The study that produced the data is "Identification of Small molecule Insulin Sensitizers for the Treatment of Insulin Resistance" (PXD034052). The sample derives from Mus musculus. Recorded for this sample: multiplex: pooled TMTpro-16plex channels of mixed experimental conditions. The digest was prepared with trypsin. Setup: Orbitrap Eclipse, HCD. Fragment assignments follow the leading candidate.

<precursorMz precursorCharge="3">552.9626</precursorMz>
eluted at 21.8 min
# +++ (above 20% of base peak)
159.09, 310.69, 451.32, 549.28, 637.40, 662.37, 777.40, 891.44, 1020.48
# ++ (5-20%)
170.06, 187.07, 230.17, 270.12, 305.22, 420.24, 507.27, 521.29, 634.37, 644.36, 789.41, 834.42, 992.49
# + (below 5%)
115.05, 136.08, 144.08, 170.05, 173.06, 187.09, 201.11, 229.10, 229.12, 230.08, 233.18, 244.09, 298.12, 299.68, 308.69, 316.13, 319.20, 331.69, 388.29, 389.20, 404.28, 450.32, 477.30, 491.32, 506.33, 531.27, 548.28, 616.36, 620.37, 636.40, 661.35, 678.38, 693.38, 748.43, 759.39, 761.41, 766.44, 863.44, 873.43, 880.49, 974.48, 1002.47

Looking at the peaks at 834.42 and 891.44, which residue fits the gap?
The gap amounts to 57.02; the matching residue is glycine (G) at residue mass 57.02.

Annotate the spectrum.
451.32 → y1 +K[TMTpro]
637.40 → y2 +W
319.20 → y2(2+)
766.44 → y3 +E
880.49 → y5 +GG
420.24 → b1 +[TMTpro]-D
549.28 → b2 +E
662.37 → b3 +L
777.40 → b4 +D
834.42 → b5 +G
891.44 → b6 +G
1020.48 → b7 +E
620.37 → y2-NH3
310.69 → y2-NH3(2+)
748.43 → y3-H2O
531.27 → b2-H2O
644.36 → b3-H2O
759.39 → b4-H2O
873.43 → b6-H2O
1002.47 → b7-H2O
521.29 → a2
634.37 → a3
863.44 → a6
992.49 → a7
115.05 → int(GG)
173.06 → int(DG)
187.07 → int(GE)
229.12 → int(LD)
230.08 → int(DGG)
244.09 → int(GGE)
159.09 → immonium W
305.22 → intact tag

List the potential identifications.
[TMTpro]-DELDGGEWK[TMTpro]
Reliability: 99%

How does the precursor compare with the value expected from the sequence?
Against the calculated m/z of 552.9623, the error is +0.5 ppm.

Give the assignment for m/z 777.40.
m/z 777.40: b4, the first 4 residues (DELD), charge 1+.

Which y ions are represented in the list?
y1, y2, y3 and y5.